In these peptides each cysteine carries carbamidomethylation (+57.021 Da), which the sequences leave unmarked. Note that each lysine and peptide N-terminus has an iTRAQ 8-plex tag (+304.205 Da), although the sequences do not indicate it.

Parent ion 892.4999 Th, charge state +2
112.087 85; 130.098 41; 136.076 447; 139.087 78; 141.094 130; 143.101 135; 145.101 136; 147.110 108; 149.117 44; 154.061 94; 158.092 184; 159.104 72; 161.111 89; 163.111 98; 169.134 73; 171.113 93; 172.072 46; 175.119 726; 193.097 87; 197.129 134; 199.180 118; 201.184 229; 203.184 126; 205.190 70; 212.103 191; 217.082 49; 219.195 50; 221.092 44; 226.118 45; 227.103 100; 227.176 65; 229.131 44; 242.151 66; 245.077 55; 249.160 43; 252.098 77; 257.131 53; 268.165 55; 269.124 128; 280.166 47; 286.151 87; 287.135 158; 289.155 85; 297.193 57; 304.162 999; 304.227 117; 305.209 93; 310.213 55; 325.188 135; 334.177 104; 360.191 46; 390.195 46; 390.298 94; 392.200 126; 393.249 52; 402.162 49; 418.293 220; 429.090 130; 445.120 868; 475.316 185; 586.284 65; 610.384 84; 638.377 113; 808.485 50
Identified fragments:
  304.16 y2
  175.12 y1
  136.08 imm(Y)
  418.29 b1
  475.32 b2
  158.09 y1-NH3
  287.14 y2-NH3
  638.38 b3
  334.18 int GYL
  390.30 a1
  305.21 intact tag
  286.15 y2-H2O
  112.09 imm(R-NH3)
  610.38 a3
  242.15 int LGA
  808.49 b5
  402.16 y3-NH3
Interpretation: IGYLGAM[Oxidation]LLLDER, 0.99
Theoretical neutral mass: 1782.9857 Da
Precursor error: -0.2 ppm
Matched intensity: 44%
Backbone bonds with an ion: 6 of 12
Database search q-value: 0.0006
From protein: AP-1 complex subunit gamma (Ap1g1, A0A8I5Y697)
Neutral mass: 1782.985 Da
Order not shown by the fragments: L4-G5, A6-D11

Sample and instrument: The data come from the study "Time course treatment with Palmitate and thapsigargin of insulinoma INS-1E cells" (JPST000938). Biological source: Rattus rattus. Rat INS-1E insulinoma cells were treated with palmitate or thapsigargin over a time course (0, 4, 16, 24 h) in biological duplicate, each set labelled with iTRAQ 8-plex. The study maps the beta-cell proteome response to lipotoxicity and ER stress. Proteins were cut into peptides with trypsin. MS instrument: LTQ Orbitrap Velos | fragmentation: HCD.